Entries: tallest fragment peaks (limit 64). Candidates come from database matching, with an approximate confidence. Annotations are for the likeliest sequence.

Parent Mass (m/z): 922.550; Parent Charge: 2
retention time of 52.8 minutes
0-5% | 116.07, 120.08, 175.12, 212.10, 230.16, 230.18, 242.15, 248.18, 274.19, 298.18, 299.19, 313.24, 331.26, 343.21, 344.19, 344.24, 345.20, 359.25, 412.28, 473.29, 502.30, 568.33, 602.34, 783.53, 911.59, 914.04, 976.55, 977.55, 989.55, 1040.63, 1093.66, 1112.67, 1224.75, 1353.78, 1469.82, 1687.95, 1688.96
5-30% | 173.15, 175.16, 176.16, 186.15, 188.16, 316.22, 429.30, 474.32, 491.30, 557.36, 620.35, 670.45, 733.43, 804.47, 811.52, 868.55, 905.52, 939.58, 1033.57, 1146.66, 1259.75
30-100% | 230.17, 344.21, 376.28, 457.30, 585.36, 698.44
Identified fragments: [(230.17, "tag ion"), (242.15, "internal LQ"), (316.22, "a1"), (344.21, "b1"), (359.25, "y1-NH3"), (376.28, "y1"), (429.30, "a2"), (457.30, "b2"), (473.29, "y2-H2O"), (491.30, "y2"), (557.36, "a3"), (568.33, "b3-NH3"), (585.36, "b3"), (602.34, "y3-H2O"), (620.35, "y3"), (670.45, "a4"), (698.44, "b4"), (733.43, "y4"), (783.53, "a5"), (804.47, "y5"), (811.52, "b5"), (868.55, "b6"), (905.52, "y6"), (911.59, "a7"), (914.04, "precursor-NH3^2"), (939.58, "b7"), (976.55, "y7"), (977.55, "y7 isotope"), (1033.57, "y8"), (1040.63, "b8"), (1093.66, "b9-H2O"), (1146.66, "y9"), (1224.75, "b10"), (1259.75, "y10")]
Best match: (+229.16)-NLQLLGATAIEDK(+229.16) (99%)
Formula: C76[13C]8H144N18[15N]2O25

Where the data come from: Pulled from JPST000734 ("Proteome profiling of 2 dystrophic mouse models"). Sampled organism(s): Mus musculus. The protease used was trypsin. The peptide ions were fragmented by HCD; the mass spectrometer was Q Exactive.